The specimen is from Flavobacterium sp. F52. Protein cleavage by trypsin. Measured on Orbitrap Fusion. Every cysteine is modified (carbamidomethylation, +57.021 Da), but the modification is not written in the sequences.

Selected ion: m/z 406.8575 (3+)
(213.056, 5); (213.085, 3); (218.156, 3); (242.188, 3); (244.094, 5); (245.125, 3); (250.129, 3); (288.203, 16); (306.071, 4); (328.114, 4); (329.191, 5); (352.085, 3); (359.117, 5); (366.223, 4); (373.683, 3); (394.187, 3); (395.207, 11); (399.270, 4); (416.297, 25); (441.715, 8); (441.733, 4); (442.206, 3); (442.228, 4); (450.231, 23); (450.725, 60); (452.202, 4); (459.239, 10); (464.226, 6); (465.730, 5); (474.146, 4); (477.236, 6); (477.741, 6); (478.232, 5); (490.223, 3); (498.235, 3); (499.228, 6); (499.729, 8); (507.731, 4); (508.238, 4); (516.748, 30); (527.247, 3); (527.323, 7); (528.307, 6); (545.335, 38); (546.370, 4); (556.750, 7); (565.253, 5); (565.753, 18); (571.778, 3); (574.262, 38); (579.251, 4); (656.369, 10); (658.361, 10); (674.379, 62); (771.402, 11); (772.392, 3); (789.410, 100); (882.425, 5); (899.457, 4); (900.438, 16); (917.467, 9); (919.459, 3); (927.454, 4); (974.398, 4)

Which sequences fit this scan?
ADDQDEEKIR
Assignment confidence: 0.99

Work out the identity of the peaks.
288.20 → y2+
416.30 → y3+
545.34 → y4+
674.38 → y5+
789.41 → y6+
395.21 → y6++
917.47 → y7+
459.24 → y7++
516.75 → y8++
574.26 → y9++
399.27 → y3-NH3+
527.32 → y4-H2O+
528.31 → y4-NH3+
656.37 → y5-H2O+
771.40 → y6-H2O+
772.39 → y6-NH3+
899.46 → y7-H2O+
900.44 → y7-NH3+
450.23 → y7-H2O++
450.73 → y7-NH3++
508.24 → y8-NH3++
565.25 → y9-H2O++
565.75 → y9-NH3++
244.09 → int. DQ
359.12 → int. DDQ
474.15 → int. DDQD

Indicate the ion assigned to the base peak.
Identity of m/z 789.410: y6+ - the last 6 residues (DEEKIR), charge 1+.